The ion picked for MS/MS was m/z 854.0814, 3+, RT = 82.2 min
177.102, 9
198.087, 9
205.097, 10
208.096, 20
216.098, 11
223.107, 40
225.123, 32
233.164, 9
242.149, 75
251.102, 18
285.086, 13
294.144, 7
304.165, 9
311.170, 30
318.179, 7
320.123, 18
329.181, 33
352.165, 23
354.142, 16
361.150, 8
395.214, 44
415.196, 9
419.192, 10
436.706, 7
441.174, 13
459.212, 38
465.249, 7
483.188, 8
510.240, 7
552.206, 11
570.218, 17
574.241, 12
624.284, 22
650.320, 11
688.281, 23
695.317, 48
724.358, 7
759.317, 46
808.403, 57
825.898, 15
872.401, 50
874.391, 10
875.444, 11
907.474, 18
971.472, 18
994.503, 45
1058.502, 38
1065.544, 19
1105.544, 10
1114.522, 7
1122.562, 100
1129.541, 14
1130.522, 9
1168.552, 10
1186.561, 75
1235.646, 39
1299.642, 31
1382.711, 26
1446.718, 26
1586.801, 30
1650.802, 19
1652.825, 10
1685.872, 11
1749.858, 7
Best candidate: LQSYW[Trp->Kynurenin]EVGFFLGASVLANDHM[Oxidation]R [high, 85%]; alternatively other [very low, 15%]
Modifications: oxidation to kynurenine on W5 and oxidation on M21; Chemical formula: C116H170N30O34S; Error: +0.3 ppm; Explained intensity: 91%; Bonds covered: 15 of 21; Species: Canis lupus; Precursor neutral mass: 2559.222 Da
Matched peaks: 177.102 -> internal-GF-28 | 198.087 -> internal-QS-18 | 205.097 -> internal-GF | 216.098 -> internal-QS | 223.107 -> internal-SY-28 | 225.123 -> b2-17 | 242.149 -> b2 | 251.102 -> internal-SY | 304.165 -> internal-VGF | 311.170 -> b3-18 | 318.179 -> internal-FLG | 320.123 -> internal-W[Trp->Kynurenin]E | 329.181 -> b3 | 352.165 -> internal-GFF | 354.142 -> internal-YW[Trp->Kynurenin] | 395.214 -> y3-64 | 419.192 -> internal-W[Trp->Kynurenin]EV | 436.706 -> y7(2+) | 441.174 -> internal-SYW[Trp->Kynurenin] | 459.212 -> y3 | 465.249 -> internal-GFFL | 483.188 -> internal-YW[Trp->Kynurenin]E | 510.240 -> y4-64 | 570.218 -> internal-SYW[Trp->Kynurenin]E | 574.241 -> y4 | 624.284 -> y5-64 | 650.320 -> y12(2+) | 688.281 -> y5 | 695.317 -> y6-64 | 759.317 -> y6 | 808.403 -> y7-64 | 825.898 -> y15(2+) | 872.401 -> y7 | 875.444 -> y16(2+) | 907.474 -> y8-64 | 971.472 -> y8 | 994.503 -> y9-64 | 1058.502 -> y9 | 1065.544 -> y10-64 | 1114.522 -> b9 | 1122.562 -> y11-64 | 1129.541 -> y10 | 1168.552 -> y11-18 | 1186.561 -> y11 | 1235.646 -> y12-64 | 1299.642 -> y12 | 1382.711 -> y13-64 | 1446.718 -> y13 | 1586.801 -> y15-64 | 1650.802 -> y15 | 1685.872 -> y16-64 | 1749.858 -> y16

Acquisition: The sample originates from Canis lupus familiaris. Conditions of this sample: strain: MDCK; material: cells; genotype: FLAG-tagged ASK1 stable expression with tetracycline-inducible Scrib shRNA; extract: biotin switch, anti-FLAG immunoprecipitation of ASK1, trypsin digest. Peptides were generated by digestion with trypsin. The measurements were made on Q Exactive.